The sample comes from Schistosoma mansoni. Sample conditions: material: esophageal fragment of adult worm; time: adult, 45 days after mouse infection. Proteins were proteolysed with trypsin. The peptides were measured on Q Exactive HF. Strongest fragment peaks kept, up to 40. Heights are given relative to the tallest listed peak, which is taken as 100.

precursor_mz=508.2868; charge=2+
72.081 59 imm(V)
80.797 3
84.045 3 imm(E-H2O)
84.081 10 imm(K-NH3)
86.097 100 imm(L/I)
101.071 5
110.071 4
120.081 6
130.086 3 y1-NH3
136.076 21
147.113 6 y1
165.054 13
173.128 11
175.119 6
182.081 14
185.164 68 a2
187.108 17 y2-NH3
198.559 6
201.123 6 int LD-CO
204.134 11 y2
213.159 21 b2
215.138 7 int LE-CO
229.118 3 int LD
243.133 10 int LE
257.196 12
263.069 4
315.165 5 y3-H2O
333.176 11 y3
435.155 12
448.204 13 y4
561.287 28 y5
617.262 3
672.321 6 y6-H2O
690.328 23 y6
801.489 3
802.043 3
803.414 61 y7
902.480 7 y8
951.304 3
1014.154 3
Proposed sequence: LVLELDEGK (prob. 99%)
Modifications: none; Elemental formula: C45H78N10O16; Explained intensity: 79%; Backbone bonds with an ion: 8 of 8; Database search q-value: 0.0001; Protein: Putative arf gtpase-activating protein (A0A3Q0KTV1); Residues: 134-142; Taxon: Schistosoma mansoni; Observed mass: 1014.559 Da